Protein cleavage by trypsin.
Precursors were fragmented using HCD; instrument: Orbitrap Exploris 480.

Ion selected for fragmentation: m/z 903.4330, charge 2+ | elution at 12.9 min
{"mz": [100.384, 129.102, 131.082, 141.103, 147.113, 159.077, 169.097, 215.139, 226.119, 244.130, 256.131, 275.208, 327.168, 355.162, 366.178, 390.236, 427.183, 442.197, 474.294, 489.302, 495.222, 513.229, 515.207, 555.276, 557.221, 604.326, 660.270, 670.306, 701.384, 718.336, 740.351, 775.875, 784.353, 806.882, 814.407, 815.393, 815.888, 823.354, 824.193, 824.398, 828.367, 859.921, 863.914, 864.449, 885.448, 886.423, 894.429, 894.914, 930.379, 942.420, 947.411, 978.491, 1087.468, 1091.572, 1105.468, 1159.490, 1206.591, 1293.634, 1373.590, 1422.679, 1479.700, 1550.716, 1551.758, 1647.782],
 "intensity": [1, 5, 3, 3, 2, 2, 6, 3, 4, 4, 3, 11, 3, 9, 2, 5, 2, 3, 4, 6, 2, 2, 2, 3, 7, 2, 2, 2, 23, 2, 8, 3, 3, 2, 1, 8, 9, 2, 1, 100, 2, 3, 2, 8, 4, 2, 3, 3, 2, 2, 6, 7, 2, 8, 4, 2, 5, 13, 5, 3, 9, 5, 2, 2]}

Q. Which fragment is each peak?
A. 147.11 (y1+) | 275.21 (y2+) | 390.24 (y3+) | 489.30 (y4+) | 604.33 (y5+) | 701.38 (y6+) | 864.45 (y7+) | 978.49 (y8+) | 1091.57 (y9+) | 1206.59 (y10+) | 1293.63 (y11+) | 1422.68 (y12+) | 1479.70 (y13+) | 740.35 (y13++) | 1550.72 (y14+) | 775.88 (y14++) | 1647.78 (y15+) | 824.40 (y15++) | 859.92 (y16++) | 159.08 (b2+) | 256.13 (b3+) | 327.17 (b4+) | 513.23 (b6+) | 828.37 (b9+) | 942.42 (b10+) | 1105.47 (b11+) | 129.10 (y1-H2O+) | 815.39 (y15-H2O++) | 815.89 (y15-NH3++) | 366.18 (b5-H2O+) | 495.22 (b6-H2O+) | 1087.47 (b11-H2O+) | 131.08 (a2+) | 894.43 (precursor-H2O++) | 894.91 (precursor-NH3++) | 141.10 (int. AP-CO) | 169.10 (int. AP) | 226.12 (int. PAG) | 244.13 (int. DK) | 355.16 (int. PAGE) | 427.18 (int. PDVD) | 442.20 (int. PAGES) | 555.28 (int. PDVDK) | 557.22 (int. PAGESD)

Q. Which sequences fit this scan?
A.
1. SAPAGESDLNYPDVDKK (prob. 99%)

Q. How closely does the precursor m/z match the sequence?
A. By calculation the m/z is 903.4312, which means an error of +2.0 ppm.

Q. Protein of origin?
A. Acetyltransferase (SAMN02745219_01243, A0A1M6ELP2, Desulfofundulus thermosubterraneus), residues 425 to 441.

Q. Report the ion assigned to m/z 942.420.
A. m/z 942.420 is b10+: the first 10 residues (SAPAGESDLN), charge 1+.